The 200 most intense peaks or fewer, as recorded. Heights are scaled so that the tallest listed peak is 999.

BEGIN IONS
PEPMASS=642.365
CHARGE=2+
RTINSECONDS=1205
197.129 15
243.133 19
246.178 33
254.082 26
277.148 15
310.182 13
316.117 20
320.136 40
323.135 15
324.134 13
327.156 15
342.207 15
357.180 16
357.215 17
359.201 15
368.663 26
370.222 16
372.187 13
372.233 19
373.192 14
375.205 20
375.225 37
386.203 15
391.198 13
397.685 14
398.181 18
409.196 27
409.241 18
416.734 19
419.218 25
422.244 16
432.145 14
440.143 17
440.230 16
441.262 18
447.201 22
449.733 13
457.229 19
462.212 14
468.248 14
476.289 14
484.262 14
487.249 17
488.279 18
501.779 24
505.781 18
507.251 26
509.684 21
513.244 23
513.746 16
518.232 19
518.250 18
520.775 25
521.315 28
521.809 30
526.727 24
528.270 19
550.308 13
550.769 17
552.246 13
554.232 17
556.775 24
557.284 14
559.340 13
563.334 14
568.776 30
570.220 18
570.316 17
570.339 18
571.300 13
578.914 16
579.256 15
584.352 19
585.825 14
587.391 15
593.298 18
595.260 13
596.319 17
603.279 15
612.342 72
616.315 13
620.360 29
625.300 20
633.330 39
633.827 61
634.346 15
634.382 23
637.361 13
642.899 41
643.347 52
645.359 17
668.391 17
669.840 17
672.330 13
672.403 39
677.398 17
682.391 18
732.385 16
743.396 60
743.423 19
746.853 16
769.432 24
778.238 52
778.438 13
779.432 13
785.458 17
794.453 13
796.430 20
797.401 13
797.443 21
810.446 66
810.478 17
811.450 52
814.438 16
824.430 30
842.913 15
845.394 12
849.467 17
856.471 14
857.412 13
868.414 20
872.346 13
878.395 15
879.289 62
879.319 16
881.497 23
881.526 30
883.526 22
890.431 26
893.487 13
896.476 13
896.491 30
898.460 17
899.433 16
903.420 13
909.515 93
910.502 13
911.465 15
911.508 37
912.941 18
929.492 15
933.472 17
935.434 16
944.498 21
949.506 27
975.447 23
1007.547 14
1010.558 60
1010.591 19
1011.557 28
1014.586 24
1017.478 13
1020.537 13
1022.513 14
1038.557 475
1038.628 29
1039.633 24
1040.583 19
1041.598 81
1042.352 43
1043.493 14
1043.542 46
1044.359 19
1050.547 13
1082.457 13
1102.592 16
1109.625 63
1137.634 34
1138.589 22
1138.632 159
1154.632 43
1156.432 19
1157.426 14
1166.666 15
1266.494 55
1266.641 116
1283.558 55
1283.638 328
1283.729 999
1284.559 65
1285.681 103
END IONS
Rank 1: LENVRPTVEVK
Estimated probability: 95%
Elemental formula: C56H98N16O18 | Intensity explained: 37% | Bonds covered: 8 of 10 | Source protein: Small ribosomal subunit protein uS7 (rpsG, P66607) | Residues: 66-76 | Species: Escherichia coli
Ion assignments: 246.178 -> y2 | 375.225 -> y3 | 672.403 -> y6 | 1041.598 -> y9 | 521.315 -> y9++ | 585.825 -> y10++ | 243.133 -> b2 | 357.180 -> b3 | 612.342 -> b5 | 810.446 -> b7 | 909.515 -> b8 | 1038.557 -> b9 | 1137.634 -> b10 | 357.215 -> y3-H2O | 810.478 -> y7-H2O | 1020.537 -> b9-H2O | 584.352 -> a5 | 881.526 -> a8 | 1010.558 -> a9 | 1109.625 -> a10 | 1283.729 -> precursor | 370.222 -> int. NVR | 811.450 -> b7 iso1 | 1011.557 -> a9 iso1

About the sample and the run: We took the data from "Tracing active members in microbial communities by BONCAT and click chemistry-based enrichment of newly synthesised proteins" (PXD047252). Organisms in this study: Saccharomyces cerevisiae and Escherichia coli str. K-12 substr. W3110. Experimental condition: extract: newly synthesised protein eluate (amino acid-blocked streptavidin beads). The protein sample was treated with trypsin for digestion. The instrument in this experiment was Bruker Daltonics timsTOF series.